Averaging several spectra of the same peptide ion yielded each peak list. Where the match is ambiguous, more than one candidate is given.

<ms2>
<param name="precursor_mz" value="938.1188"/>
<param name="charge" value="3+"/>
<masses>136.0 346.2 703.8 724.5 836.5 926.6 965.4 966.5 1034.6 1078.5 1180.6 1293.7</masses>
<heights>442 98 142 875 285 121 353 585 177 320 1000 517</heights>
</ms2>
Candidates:
* AM[+15.9949]SM[+15.9949]YGYEIVQTLIVDIEPDEHVK, 90%
Mods: oxidation on M2 and oxidation on M4
Molecular formula: C124H194N28O42S2
Theoretical neutral mass: 2811.3347 Da
Share of listed intensity explained: 92%
Cleavages seen: 6 of 23
Fragment ions: immonium Y 136.0 | b12++ or y12++ 703.8 | y6 724.5 | b7 or y7-NH3 836.5 | b8 965.4 | y8 966.5 | b9 1078.5 | y10 1180.6 | y11 1293.7

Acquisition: Organism of origin: Zea mays. For these spectra the fragmentation method was HCD. Fragment m/z values are accurate only to about 0.5.